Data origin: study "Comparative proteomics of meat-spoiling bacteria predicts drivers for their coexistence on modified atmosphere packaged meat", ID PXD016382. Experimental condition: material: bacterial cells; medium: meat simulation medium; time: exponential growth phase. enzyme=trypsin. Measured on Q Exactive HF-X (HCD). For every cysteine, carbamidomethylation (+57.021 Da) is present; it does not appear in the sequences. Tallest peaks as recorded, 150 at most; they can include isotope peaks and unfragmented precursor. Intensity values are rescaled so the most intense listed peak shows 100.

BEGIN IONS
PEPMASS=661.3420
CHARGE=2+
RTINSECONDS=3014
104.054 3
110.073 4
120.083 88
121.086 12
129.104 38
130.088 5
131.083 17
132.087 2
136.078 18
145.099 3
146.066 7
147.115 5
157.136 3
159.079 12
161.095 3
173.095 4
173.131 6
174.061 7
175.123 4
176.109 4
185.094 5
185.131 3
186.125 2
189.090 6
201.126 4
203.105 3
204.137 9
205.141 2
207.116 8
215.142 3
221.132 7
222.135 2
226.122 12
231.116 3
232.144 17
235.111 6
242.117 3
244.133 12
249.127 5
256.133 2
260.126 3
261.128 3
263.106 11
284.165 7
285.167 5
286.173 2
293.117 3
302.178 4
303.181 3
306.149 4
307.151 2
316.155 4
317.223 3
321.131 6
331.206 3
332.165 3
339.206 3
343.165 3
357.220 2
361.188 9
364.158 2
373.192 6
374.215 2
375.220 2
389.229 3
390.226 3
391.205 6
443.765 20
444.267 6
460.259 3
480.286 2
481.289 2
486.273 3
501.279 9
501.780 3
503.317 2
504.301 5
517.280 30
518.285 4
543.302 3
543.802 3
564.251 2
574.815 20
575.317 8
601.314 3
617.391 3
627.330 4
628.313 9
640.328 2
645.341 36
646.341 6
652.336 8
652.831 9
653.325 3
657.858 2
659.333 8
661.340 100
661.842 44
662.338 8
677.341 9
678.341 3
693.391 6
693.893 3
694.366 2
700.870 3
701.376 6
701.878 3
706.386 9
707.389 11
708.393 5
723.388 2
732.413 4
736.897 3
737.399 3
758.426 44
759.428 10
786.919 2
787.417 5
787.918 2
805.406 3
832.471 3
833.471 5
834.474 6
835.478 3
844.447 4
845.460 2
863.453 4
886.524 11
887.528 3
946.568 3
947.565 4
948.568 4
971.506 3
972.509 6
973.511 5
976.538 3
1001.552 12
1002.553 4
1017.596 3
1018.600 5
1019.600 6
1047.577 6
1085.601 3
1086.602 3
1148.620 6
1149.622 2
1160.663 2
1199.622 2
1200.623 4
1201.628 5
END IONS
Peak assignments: 104.054 immonium M, 120.083 immonium F, 121.086 immonium F isotope, 146.066 a1, 174.061 b1, 175.123 y1, 232.144 y2, 235.111 int(FD-CO), 244.133 int(DK), 263.106 int(FD), 321.131 b2, 343.165 int(GVEG), 357.220 int(DKL), 361.188 y3, 391.205 int(FDK), 443.765 y8++, 444.267 y8++ isotope, 460.259 y4, 501.279 y9++, 501.780 y9++ isotope, 517.280 y5, 518.285 y5 isotope, 564.251 b4, 574.815 y10++, 575.317 y10++ isotope, 627.330 y6-H2O, 628.313 y6-NH3, 645.341 y6, 646.341 y6 isotope, 652.336 precursor-H2O++, 652.831 precursor-NH3++, 659.333 b5-H2O, 661.340 precursor++, 661.842 precursor++ isotope, 662.338 precursor++ 2nd isotope, 677.341 b5, 678.341 b5 isotope, 758.426 y7, 759.428 y7 isotope, 805.406 b6, 886.524 y8, 887.528 y8 isotope, 1001.552 y9, 1002.553 y9 isotope, 1148.620 y10, 1149.622 y10 isotope
Possible peptides: {"(+42.01)-MFDKLQGVEGR": 0.99}
Modifications: acetylation on the N-terminus | Error: +15.0 ppm | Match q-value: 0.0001 | Source protein: Peptide chain release factor 1 (prfA, A0A2R7ZYJ0) | Residues: 1-11 | Protein's organism: Carnobacterium divergens | Order not fixed by the main ion series: none
Probably mixed in: SAFTTASIDLGAHPEYLGK [z=3] - 147.115 y1, 159.079 b2, 204.137 y2, 306.149 b3, 317.223 y3, 480.286 y4, 706.386 y6, 971.506 y9, 1199.622 y11